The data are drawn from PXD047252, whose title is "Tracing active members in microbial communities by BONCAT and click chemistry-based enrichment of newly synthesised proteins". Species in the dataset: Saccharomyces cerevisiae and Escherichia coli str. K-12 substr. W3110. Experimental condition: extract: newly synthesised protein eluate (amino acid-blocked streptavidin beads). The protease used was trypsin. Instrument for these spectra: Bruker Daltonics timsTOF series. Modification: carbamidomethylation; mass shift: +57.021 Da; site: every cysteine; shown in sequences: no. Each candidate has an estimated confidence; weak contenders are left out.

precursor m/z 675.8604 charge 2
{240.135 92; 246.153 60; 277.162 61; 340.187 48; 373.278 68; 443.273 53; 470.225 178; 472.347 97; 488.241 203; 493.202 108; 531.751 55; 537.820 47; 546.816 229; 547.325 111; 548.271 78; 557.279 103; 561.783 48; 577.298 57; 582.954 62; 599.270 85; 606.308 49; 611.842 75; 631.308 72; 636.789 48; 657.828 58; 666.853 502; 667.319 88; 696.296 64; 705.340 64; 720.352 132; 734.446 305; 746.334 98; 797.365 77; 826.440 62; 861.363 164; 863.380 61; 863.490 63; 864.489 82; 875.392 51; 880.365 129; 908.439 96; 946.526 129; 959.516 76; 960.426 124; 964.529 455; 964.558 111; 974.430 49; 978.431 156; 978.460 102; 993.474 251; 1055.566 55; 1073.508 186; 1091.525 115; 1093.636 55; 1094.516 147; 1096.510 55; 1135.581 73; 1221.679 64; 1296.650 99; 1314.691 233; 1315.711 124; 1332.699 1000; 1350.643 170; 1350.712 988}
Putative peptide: EEKTEFDVILK
Conf.: very strong
Not ruled out: -
Elemental formula: C61H99N13O21 | Monoisotopic mass: 1349.7078 Da | Precursor error: -1.2 ppm | Matched intensity: 47% | Cleavages seen: 8 of 10 | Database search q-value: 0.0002 | Protein match: Large ribosomal subunit protein bL12 (rplL, P0A7K4) | Residues: 50-60 | Observed mass: 1349.706 Da | Order not fixed by the main ion series: F6-D7, L10-K11
Peak labels: y3 at 373.278; y4 at 472.347; y6 at 734.446; y7 at 863.490; y8 at 964.529; y9²⁺ at 546.816; y10 at 1221.679; b4 at 488.241; b8 at 978.431; b9 at 1091.525; y8-H2O at 946.526; y9-H2O²⁺ at 537.820; b4-H2O at 470.225; b5-H2O at 599.270; b6-H2O at 746.334; b7-H2O at 861.363; b8-H2O at 960.426; b9-H2O at 1073.508; parent-H2O²⁺ at 666.853; parent at 1350.712